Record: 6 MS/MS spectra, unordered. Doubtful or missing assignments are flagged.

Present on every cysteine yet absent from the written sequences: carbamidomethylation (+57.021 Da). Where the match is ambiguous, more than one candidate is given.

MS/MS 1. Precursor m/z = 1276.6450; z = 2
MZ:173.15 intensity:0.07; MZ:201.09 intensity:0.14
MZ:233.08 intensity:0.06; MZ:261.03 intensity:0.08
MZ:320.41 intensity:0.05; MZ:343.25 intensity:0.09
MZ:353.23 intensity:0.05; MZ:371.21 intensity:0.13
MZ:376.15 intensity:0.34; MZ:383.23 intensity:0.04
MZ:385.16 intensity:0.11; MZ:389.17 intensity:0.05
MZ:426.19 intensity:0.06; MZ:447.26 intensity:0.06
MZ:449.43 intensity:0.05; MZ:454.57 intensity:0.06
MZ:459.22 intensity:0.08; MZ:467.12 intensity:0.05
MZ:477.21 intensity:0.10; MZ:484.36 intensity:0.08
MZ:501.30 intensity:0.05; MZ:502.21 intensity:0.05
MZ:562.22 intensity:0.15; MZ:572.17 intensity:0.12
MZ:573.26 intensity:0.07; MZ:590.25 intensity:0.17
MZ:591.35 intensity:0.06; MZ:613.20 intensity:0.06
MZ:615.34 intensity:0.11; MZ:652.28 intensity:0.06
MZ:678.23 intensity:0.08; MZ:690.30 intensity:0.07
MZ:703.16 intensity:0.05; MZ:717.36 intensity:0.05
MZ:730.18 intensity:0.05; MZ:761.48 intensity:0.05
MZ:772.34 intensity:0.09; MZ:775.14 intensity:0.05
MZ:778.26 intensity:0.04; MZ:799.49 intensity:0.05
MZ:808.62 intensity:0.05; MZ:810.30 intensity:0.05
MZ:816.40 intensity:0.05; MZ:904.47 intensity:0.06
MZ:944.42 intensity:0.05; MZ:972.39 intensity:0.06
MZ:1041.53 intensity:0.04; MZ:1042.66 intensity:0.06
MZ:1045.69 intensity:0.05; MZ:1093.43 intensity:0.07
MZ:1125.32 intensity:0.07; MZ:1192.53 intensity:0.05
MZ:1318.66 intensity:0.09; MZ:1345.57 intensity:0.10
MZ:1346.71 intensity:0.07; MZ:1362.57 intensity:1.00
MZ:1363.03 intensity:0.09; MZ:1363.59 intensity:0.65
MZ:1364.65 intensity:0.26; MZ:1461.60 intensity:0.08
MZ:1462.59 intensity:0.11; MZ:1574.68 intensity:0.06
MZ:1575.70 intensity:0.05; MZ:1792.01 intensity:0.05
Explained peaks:
173.15 → a2
201.09 → b2
343.25 → a4
353.23 → b4-H2O
371.21 → b4
385.16 → y3-NH3
484.36 → b5-H2O
502.21 → b5
615.34 → y5
1045.69 → y9
1345.57 → y12-NH3
1346.71 → y12-NH3 M+1
1362.57 → y12
1461.60 → y13
1574.68 → y14
1575.70 → y14 M+1
Best candidate: TVIGMPYDTLVPGYNTNTVNNLR (90%)

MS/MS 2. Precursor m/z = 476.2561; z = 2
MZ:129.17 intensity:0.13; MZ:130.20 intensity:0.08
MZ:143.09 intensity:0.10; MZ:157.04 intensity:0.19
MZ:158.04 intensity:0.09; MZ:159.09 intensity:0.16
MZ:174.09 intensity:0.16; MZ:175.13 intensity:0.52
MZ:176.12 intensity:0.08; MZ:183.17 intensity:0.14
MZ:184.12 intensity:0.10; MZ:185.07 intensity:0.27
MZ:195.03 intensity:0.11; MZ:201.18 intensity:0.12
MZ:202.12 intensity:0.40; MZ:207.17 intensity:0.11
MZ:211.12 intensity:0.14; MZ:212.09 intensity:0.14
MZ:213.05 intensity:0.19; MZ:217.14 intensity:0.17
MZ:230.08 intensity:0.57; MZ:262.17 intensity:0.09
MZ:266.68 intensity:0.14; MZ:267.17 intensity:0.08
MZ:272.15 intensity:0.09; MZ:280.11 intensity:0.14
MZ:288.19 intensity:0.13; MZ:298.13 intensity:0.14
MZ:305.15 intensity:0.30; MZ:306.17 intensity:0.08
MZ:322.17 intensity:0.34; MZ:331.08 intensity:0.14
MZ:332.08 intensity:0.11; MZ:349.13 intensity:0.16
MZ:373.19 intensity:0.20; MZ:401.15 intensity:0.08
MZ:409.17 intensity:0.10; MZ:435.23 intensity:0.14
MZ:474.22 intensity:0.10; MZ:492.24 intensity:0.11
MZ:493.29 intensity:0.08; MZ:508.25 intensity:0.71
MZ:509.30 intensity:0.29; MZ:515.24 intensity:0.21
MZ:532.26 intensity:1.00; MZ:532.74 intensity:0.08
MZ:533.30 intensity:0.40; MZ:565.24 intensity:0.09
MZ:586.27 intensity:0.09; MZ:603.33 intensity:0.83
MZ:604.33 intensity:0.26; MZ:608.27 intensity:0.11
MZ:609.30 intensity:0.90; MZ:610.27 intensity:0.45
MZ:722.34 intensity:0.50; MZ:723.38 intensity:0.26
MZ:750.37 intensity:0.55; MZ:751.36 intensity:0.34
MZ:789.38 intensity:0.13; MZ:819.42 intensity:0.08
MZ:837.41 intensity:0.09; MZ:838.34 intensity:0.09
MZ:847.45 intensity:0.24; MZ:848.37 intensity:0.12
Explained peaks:
157.04 → y1-H2O
174.09 → a2
175.13 → y1
185.07 → b2-NH3
202.12 → b2
266.68 → y4++
305.15 → y2-NH3
322.17 → y2
331.08 → b3-H2O
349.13 → b3
435.23 → y3
515.24 → y4-NH3
532.26 → y4
586.27 → y5-NH3
603.33 → y5
604.33 → y5 M+1
750.37 → y6
751.36 → y6 M+1
819.42 → y7-H2O
837.41 → y7
Best candidate: NSFAPLFR (99%)

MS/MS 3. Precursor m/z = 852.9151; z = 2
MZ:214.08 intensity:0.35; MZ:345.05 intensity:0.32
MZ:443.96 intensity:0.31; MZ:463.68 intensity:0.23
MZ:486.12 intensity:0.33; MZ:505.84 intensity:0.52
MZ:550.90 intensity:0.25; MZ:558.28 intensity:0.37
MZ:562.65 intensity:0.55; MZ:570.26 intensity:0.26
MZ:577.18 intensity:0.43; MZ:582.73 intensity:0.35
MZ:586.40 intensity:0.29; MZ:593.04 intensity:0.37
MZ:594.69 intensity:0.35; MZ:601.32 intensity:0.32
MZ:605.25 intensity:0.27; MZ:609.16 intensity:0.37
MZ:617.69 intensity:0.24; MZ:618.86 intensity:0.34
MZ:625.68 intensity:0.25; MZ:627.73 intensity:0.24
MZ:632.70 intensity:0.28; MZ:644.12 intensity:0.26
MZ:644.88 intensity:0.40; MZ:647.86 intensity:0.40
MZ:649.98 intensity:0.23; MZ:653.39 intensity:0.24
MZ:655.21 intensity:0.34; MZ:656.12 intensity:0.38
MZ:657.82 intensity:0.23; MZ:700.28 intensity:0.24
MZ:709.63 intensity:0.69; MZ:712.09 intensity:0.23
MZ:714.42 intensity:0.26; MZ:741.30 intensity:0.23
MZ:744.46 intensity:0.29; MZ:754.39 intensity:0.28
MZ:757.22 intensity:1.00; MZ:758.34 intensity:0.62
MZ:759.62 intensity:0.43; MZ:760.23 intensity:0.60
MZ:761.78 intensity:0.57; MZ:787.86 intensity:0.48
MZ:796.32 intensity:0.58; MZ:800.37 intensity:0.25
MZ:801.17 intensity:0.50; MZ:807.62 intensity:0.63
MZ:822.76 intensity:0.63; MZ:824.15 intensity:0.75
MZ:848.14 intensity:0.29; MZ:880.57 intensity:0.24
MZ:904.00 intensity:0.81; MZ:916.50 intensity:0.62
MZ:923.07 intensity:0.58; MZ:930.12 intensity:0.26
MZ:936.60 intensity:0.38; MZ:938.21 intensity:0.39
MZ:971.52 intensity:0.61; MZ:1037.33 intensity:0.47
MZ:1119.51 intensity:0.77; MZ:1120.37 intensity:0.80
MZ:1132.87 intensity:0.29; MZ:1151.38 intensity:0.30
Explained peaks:
214.08 → a2 or y2-H2O
586.40 → b6
653.39 → y12++
880.57 → b9-H2O
1119.51 → y10
Best candidate: KLSAGEPQSMTDVEGR (60%); alternatively another sequence or form (40%)

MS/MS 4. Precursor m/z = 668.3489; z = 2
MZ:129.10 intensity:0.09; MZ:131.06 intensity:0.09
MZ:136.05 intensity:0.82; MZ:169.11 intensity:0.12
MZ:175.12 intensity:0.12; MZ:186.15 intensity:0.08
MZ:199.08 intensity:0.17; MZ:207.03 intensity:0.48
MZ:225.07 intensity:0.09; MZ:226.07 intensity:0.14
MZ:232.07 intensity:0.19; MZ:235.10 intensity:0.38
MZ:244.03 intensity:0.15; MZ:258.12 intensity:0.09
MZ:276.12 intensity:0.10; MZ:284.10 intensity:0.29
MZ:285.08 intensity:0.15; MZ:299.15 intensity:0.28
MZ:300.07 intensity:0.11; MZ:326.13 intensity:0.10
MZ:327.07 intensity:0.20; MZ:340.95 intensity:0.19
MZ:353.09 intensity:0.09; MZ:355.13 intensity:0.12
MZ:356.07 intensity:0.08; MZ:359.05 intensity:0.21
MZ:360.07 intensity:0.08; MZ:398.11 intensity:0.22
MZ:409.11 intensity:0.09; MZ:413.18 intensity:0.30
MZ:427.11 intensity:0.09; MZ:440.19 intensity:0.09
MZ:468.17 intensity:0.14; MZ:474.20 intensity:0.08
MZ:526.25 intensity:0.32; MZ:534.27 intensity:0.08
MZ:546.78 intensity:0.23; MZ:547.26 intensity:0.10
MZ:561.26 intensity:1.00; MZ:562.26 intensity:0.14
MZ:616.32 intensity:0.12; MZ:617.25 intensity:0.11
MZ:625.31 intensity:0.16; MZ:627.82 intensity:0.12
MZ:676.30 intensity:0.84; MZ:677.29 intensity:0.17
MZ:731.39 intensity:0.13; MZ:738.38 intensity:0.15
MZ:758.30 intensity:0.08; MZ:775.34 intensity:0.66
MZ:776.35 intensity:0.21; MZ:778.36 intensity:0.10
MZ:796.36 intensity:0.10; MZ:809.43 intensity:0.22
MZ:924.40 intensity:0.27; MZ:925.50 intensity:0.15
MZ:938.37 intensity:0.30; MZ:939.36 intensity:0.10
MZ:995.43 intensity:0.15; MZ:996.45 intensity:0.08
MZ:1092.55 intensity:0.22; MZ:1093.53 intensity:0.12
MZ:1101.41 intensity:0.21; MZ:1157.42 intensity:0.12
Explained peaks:
129.10 → y1-H2O
226.07 → b2-H2O
244.03 → b2
258.12 → y2-H2O
276.12 → y2
340.95 → b3
413.18 → y3
526.25 → y4
546.78 → y10++
625.31 → y5
738.38 → y6
809.43 → y7
924.40 → y8
925.50 → y8 M+1
995.43 → y9
996.45 → y9 M+1
1092.55 → y10
1093.53 → y10 M+1
Best candidate: ENPADALVLHEK (99%)

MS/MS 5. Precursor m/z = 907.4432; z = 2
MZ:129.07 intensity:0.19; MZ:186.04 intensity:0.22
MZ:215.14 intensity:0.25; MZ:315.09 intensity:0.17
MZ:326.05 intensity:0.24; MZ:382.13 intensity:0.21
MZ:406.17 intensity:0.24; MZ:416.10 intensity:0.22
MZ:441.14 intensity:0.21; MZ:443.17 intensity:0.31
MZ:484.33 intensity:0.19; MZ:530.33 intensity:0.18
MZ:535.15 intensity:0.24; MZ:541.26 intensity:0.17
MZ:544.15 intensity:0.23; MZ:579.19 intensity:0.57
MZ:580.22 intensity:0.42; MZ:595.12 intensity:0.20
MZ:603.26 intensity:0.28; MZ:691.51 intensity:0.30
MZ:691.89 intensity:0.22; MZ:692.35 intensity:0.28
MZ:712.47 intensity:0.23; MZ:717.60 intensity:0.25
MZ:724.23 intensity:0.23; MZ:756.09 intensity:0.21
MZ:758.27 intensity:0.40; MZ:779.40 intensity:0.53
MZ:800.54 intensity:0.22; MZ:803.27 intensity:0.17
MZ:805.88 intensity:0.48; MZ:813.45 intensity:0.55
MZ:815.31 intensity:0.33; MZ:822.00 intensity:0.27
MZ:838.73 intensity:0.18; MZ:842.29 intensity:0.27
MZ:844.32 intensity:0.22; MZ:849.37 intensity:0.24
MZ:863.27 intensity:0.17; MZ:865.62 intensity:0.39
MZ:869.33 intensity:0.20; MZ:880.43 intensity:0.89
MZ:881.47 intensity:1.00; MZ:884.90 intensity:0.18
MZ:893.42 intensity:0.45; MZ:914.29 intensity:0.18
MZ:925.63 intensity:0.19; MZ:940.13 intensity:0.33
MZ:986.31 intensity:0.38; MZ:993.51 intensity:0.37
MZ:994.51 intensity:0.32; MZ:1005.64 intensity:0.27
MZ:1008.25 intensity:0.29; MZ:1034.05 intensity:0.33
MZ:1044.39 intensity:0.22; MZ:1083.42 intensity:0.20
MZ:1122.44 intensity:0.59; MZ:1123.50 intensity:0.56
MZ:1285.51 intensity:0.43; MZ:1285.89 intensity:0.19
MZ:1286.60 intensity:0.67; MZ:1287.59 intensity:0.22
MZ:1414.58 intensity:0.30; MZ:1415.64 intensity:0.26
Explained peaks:
215.14 → b2
382.13 → b4-H2O
441.14 → y8++
579.19 → y5
779.40 → y7
800.54 → y14++
803.27 → b7-H2O
863.27 → y8-NH3
880.43 → y8
993.51 → y9
1122.44 → y10
1285.51 → y11
1414.58 → y12
1415.64 → y12 M+1
Best candidate: LTGQEYELTSLSSTER (99%)

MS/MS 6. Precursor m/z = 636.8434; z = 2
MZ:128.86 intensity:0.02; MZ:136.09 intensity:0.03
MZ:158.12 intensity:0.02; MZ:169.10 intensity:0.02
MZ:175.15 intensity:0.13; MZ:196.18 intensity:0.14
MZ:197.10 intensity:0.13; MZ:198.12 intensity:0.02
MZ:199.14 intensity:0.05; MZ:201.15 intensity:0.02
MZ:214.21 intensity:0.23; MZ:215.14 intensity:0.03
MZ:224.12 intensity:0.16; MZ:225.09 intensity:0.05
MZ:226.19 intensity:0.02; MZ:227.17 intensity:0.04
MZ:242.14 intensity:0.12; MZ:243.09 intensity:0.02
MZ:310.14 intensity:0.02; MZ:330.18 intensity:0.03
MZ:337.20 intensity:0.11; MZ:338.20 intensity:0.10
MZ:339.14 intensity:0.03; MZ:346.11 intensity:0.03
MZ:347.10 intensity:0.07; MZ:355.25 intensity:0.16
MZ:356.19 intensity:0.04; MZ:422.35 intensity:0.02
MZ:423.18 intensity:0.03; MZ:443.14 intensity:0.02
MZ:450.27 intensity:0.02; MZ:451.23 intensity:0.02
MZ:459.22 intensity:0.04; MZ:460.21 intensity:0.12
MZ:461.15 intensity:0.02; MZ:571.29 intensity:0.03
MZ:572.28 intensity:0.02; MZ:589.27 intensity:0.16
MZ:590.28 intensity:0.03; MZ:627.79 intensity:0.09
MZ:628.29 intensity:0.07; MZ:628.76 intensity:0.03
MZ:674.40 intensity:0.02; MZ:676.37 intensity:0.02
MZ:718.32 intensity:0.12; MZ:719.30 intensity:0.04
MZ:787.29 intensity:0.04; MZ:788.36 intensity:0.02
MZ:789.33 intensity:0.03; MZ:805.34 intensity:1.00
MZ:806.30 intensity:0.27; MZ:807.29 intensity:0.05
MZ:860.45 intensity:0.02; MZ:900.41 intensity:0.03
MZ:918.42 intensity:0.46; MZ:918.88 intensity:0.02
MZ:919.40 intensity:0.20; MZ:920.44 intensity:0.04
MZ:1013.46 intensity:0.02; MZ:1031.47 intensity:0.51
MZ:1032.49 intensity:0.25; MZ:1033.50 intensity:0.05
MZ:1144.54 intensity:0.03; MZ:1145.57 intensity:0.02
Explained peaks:
158.12 → y1-NH3
175.15 → y1
214.21 → a2
224.12 → b2-H2O
242.14 → b2
330.18 → y3-NH3
337.20 → b3-H2O
347.10 → y3
355.25 → b3
356.19 → b3 M+1
443.14 → y4-NH3
450.27 → b4-H2O
460.21 → y4
461.15 → y4 M+1
571.29 → y5-H2O
589.27 → y5
590.28 → y5 M+1
627.79 → p-H2O++
718.32 → y6
719.30 → y6 M+1
787.29 → y7-H2O
805.34 → y7
806.30 → y7 M+1
900.41 → y8-H2O
918.42 → y8
1013.46 → y9-H2O
1031.47 → y9
1032.49 → y9 M+1
1144.54 → y10
1145.57 → y10 M+1
Best candidate: QLLISEELGDR (99%)

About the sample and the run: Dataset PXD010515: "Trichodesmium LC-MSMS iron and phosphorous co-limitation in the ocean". Species of origin: Trichodesmium erythraeum IMS101. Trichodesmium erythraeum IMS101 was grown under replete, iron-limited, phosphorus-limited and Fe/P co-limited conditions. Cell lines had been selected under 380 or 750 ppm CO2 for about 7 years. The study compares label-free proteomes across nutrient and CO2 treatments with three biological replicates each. Sample details: strain: IMS101. enzyme=trypsin. For these measurements the instrument was Orbitrap Fusion. Fragment m/z values are accurate only to about 0.5.